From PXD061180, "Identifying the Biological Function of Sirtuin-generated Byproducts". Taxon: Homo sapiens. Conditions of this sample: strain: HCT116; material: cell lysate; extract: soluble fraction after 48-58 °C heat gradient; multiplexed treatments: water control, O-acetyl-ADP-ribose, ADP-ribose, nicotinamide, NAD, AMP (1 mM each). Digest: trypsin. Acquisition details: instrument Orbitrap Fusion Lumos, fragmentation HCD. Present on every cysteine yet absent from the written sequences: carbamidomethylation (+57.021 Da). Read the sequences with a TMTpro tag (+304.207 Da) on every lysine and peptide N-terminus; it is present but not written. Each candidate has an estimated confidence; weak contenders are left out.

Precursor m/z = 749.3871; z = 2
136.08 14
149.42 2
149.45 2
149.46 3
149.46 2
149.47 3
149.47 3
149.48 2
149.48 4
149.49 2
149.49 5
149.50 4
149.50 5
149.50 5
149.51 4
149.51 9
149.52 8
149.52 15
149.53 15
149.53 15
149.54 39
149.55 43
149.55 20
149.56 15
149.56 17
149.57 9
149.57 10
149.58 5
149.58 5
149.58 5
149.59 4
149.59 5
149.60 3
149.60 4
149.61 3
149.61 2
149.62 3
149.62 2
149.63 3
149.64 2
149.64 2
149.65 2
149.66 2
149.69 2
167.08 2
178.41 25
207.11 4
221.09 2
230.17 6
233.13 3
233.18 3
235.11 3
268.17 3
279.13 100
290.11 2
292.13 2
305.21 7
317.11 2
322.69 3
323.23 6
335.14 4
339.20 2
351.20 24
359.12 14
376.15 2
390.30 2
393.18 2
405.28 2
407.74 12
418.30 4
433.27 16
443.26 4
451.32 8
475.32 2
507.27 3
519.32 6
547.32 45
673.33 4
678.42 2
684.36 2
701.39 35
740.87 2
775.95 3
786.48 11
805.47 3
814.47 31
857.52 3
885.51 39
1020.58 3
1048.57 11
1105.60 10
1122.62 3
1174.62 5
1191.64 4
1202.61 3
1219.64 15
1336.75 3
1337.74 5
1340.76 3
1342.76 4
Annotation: [(136.08, "immonium Y"), (268.17, "internal PGL"), (279.13, "y2"), (292.13, "internal AYG"), (305.21, "whole tag"), (335.14, "internal YGN"), (339.20, "internal PGLA"), (376.15, "y3-NH3"), (393.18, "y3"), (405.28, "a1"), (433.27, "b1"), (519.32, "a2"), (547.32, "b2"), (684.36, "b4-NH3"), (701.39, "b4"), (740.87, "p-NH3²⁺"), (786.48, "a5"), (814.47, "b5"), (857.52, "a6"), (885.51, "b6"), (1020.58, "a7"), (1048.57, "b7"), (1105.60, "b8"), (1191.64, "a9"), (1202.61, "b9-NH3"), (1219.64, "b9")]
Peptide: QNPGLAYGNPY (confident)
Elemental formula: C62[13C]7H101N15[15N]2O20 | Precursor mass error: +0.8 ppm | Backbone bonds with an ion: 8 of 10 | Protein match: Calcium-binding and coiled-coil domain-containing protein 2 (CALCOCO2, Q13137) | Organism: Homo sapiens | Precursor neutral mass: 1496.760 Da | Residues whose order the peaks leave open: P3-G4, P10-Y11